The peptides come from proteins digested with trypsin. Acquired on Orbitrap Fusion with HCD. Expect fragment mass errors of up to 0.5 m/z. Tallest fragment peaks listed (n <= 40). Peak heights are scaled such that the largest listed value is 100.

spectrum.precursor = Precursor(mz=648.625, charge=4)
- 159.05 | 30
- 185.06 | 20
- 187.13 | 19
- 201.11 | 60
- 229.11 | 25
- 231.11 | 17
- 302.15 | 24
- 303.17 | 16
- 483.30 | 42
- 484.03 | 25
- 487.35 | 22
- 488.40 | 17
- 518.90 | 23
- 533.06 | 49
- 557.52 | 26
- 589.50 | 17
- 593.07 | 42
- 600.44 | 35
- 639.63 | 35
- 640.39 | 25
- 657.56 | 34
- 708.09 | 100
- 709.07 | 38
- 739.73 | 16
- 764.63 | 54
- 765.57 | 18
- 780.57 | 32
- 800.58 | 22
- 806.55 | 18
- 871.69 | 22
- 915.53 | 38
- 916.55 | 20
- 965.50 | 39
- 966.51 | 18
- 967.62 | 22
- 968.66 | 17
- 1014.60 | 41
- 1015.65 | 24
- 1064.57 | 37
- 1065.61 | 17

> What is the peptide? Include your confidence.
TKVHAELADVLTEAVVDSILAIRK
Confidence: near certain

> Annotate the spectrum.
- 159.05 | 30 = ?
- 185.06 | 20 = ?
- 187.13 | 19 = ?
- 201.11 | 60 = ?
- 229.11 | 25 = ?
- 231.11 | 17 = ?
- 302.15 | 24 = ?
- 303.17 | 16 = y2
- 483.30 | 42 = b9(2+)
- 484.03 | 25 = ?
- 487.35 | 22 = y4
- 488.40 | 17 = ?
- 518.90 | 23 = ?
- 533.06 | 49 = b10(2+)
- 557.52 | 26 = y10(2+)
- 589.50 | 17 = b11(2+)
- 593.07 | 42 = y11(2+)
- 600.44 | 35 = y5
- 639.63 | 35 = b12(2+)
- 640.39 | 25 = ?
- 657.56 | 34 = y12(2+)
- 708.09 | 100 = y13(2+)
- 709.07 | 38 = ?
- 739.73 | 16 = b14(2+)
- 764.63 | 54 = y14(2+)
- 765.57 | 18 = ?
- 780.57 | 32 = b15-H2O(2+)
- 800.58 | 22 = y7
- 806.55 | 18 = ?
- 871.69 | 22 = y16(2+)
- 915.53 | 38 = y8
- 916.55 | 20 = y8 13C
- 965.50 | 39 = b9
- 966.51 | 18 = b9 13C
- 967.62 | 22 = ?
- 968.66 | 17 = ?
- 1014.60 | 41 = y9
- 1015.65 | 24 = y9 13C
- 1064.57 | 37 = b10
- 1065.61 | 17 = b10 13C

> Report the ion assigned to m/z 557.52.
The ion at m/z 557.52 is y10(2+), corresponding to the last 10 residues (VVDSILAIRK), charge 2+.

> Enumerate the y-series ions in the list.
y2, y4, y5, y7, y8, y9, y10, y11, y12, y13, y14 and y16.

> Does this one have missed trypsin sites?
missed=2; after K2 and R23.